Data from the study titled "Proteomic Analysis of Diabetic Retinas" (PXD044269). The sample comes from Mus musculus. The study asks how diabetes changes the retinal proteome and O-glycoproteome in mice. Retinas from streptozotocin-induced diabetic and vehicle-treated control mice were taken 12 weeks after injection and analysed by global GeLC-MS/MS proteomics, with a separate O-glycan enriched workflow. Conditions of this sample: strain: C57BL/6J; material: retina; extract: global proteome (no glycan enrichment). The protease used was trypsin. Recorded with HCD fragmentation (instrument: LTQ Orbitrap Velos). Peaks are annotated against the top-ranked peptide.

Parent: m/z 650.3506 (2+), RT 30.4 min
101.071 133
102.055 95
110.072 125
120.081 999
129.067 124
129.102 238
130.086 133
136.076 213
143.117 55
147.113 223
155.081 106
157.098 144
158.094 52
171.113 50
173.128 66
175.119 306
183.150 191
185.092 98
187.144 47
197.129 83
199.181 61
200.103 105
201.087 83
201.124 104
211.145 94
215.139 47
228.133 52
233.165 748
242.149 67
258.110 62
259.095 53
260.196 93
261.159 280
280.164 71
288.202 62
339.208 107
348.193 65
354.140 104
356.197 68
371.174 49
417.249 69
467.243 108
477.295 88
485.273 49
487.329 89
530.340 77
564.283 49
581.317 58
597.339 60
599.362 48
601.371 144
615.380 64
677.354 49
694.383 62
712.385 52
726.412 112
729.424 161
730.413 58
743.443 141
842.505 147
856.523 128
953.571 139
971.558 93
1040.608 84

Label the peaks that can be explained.
175.119 y1 +R | 417.249 y3 +LE | 530.340 y4 +L | 601.371 y5 +A | 729.424 y6 +Q | 842.505 y7 +L | 971.558 y8 +E | 129.067 b2 +AG | 200.103 b3 +A | 158.094 y1-NH3 | 712.385 y6-NH3 | 101.071 a2 | 102.055 imm E

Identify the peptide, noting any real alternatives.
AGAEELQALLER
Assignment confidence: confident, 99%

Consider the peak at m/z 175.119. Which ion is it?
It is y1 at m/z 175.119: the last residue (R), charge 1+.